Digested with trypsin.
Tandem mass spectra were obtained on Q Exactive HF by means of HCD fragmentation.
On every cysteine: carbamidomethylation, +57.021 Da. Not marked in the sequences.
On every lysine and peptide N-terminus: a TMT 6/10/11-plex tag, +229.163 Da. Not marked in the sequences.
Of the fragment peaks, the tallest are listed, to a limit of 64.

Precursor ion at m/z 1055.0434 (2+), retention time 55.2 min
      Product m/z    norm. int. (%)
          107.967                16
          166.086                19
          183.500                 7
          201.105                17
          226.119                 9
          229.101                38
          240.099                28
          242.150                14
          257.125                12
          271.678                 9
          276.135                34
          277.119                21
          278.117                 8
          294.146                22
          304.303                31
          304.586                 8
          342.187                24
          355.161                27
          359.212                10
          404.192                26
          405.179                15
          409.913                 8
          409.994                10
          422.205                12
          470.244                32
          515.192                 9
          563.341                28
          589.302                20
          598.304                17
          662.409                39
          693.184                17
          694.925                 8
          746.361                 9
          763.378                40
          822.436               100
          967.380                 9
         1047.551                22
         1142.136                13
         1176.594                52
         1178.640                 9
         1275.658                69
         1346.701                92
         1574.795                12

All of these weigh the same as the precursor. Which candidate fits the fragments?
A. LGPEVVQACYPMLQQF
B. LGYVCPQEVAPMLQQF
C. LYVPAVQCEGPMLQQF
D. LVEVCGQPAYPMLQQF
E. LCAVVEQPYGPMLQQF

B, sequence LGYVCPQEVAPMLQQF.

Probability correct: 0.99
Explained peaks:
ion	m/z
y1	166.086
internal PM-CO	201.105
internal PQ	226.119
internal PM	229.101
internal LQ	242.150
internal QQ	257.125
y2-H2O	276.135
y2-NH3	277.119
y2	294.146
internal PML	342.187
internal PQE	355.161
y3-H2O	404.192
y3-NH3	405.179
y3	422.205
internal PMLQ	470.244
internal CPQE	515.192
b3	563.341
internal PMLQQ	598.304
b4	662.409
y6-NH3	746.361
y6	763.378
b5	822.436
b7	1047.551
b8	1176.594
b9	1275.658
b10	1346.701
b12	1574.795